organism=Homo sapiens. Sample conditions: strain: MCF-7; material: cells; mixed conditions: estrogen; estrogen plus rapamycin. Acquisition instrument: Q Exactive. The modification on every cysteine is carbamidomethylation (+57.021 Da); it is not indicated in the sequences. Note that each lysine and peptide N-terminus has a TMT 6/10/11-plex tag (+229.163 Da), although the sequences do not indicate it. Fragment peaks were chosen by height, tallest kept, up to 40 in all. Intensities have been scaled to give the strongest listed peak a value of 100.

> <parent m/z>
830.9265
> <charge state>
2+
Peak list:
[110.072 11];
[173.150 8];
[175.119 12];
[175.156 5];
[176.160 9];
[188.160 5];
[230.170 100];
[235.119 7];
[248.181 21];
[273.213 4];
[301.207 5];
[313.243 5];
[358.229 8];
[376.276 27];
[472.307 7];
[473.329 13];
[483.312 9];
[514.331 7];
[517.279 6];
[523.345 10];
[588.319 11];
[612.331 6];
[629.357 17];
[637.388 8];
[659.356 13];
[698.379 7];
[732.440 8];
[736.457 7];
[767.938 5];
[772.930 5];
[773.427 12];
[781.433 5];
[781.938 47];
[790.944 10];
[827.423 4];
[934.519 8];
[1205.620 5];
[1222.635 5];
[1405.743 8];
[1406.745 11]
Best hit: QRDS[Phospho]EVNFK, very high
PTMs: phosphorylation on S4
Elemental formula: C63[13C]8H116N17[15N]2O24P
Calculated monoisotopic mass: 1659.8387 Da
Share of listed intensity explained: 53%
Cleavages seen: 7 of 8
Protein match: MARVEL domain-containing protein 2 (MARVELD2, Q8N4S9)
Location: 404-412
Observed mass: 1659.838 Da
Fragment annotation:
cleaved tag	230.170
p-H3PO4^2	781.938
y1	376.276
b3	629.357
y2	523.345
y6-H3PO4	934.519
y3	637.388
b1	358.229
y4	736.457
b2	514.331
b4-H3PO4	698.379
b3-NH3	612.331
b5-H3PO4	827.423